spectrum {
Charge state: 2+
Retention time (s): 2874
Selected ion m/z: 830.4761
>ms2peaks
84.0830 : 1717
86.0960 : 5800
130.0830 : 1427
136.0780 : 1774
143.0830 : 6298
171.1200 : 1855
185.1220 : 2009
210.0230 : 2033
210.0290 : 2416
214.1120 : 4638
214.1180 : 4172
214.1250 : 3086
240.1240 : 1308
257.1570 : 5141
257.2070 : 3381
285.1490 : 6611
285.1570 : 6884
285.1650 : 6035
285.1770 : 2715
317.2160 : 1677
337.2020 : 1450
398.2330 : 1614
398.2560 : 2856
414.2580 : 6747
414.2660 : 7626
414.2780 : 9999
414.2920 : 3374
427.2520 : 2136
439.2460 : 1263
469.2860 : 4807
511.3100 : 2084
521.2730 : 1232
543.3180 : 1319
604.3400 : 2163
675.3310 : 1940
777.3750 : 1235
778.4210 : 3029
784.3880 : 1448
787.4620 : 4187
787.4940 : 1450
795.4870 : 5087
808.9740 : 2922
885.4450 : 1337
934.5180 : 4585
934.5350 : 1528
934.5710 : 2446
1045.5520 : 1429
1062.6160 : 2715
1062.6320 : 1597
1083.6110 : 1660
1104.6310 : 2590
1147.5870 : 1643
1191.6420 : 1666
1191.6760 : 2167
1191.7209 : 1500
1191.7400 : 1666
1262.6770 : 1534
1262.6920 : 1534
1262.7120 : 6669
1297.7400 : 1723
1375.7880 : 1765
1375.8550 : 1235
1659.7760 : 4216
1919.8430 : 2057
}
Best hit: (+43.01)-VAALAEKFPLYPGLK 90%
Elemental formula: C80H126N18O20
Monoisotopic mass: 1658.9396 Da
Mass error: -1.2 ppm
Matched intensity: 35%
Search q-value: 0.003
Organism: Streptomyces globisporus
Precursor neutral mass: 1658.938 Da
Annotation: 414.2660 (y4), 285.1570 (b3), 1262.7120 (y11), 143.0830 (b1), 86.0960 (immonium L/I), 257.1570 (a3), 469.2860 (b5), 787.4620 (y7), 214.1180 (b2), 1191.6760 (y10), 136.0780 (immonium Y), 1375.7880 (y12), 317.2160 (y3), 1083.6110 (b10), 398.2330 (b4), 1062.6320 (y9), 934.5350 (y8), 521.2730 (internal FPLY)

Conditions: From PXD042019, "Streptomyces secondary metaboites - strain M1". This sample is of Streptomyces globisporus origin. The sample: strain: M1 (rhizosphere isolate); material: mycelium (intracellular proteins); time: 3 days; extract: tryptic/Lys-C peptides of TCA-precipitated protein. Proteolysis: trypsin. Instrument = TripleTOF 5600.